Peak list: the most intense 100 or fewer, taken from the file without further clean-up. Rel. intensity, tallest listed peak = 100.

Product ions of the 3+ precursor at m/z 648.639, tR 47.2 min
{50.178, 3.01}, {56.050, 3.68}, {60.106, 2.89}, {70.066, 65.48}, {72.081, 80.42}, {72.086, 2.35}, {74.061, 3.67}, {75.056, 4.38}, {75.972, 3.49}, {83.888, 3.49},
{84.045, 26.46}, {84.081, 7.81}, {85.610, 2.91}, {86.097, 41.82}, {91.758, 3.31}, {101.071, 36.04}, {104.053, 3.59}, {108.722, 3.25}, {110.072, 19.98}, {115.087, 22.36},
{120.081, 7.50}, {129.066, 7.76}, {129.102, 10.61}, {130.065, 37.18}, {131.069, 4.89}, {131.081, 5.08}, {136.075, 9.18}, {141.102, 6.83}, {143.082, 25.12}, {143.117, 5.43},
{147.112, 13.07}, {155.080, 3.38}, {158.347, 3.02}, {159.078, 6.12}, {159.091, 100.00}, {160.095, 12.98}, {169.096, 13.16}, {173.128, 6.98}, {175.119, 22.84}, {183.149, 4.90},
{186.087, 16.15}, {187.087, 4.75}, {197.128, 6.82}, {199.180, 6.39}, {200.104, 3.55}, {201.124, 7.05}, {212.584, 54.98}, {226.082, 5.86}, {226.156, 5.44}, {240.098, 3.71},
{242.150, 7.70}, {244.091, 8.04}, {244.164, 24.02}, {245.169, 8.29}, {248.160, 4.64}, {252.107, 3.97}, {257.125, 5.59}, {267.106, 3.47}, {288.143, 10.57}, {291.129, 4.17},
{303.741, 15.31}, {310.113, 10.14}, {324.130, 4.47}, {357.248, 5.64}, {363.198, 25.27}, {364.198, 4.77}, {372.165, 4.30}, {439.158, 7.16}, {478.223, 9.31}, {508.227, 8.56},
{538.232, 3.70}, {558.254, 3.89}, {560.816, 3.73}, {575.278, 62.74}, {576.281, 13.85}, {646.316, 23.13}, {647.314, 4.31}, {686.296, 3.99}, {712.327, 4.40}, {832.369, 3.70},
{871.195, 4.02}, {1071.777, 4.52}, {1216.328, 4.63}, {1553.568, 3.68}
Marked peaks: 159.091 (immonium W) | 72.081 (immonium V) | 70.066 (immonium P) | 575.278 (y5+) | 101.071 (immonium Q) | 84.045 (immonium Q-NH3) | 363.198 (y3+) | 143.082 (b2+) | 646.316 (y6+) | 175.119 (y1+) | 115.087 (a2+) | 110.072 (immonium H) | 186.087 (internal GQ) | 576.281 (y5+ iso1) | 169.096 (internal AP) | 160.095 (immonium W iso1) | 288.143 (y5++) | 478.223 (y4+) | 242.150 (b3+) | 120.081 (immonium F) | 141.102 (internal AP-CO) | 257.125 (internal GQA) | 364.198 (y3+ iso1) | 324.130 (internal ADH) | 647.314 (y6+ iso1) | 372.165 (internal HFS) | 558.254 (y5-NH3+) | 74.061 (immonium T) | 200.104 (internal QA)
Possible sequences:
1. AAVADHFSQWGQAPDTSR, 90%
Calculated mass: 1942.8922 Da
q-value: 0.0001
Protein match: Neutral endopeptidase O (FTRO_0070370, A0A3F3H2L5)
Residues whose order the peaks leave open: A4-Q12, T16-S17

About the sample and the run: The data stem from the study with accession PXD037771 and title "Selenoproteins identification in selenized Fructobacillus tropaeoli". Organism(s): Fructobacillus tropaeoli. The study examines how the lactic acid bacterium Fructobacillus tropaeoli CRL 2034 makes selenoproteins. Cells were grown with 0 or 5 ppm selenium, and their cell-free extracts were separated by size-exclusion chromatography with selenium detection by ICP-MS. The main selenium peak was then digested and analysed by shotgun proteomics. Experimental condition: strain: CRL 2034; material: cell-free extract; medium: MRSf; time: 24 h growth; extract: size-exclusion chromatography selenium peak fraction, trypsin digest. Cleavage enzyme: trypsin. Fragmentation by HCD; spectra measured on Q Exactive HF.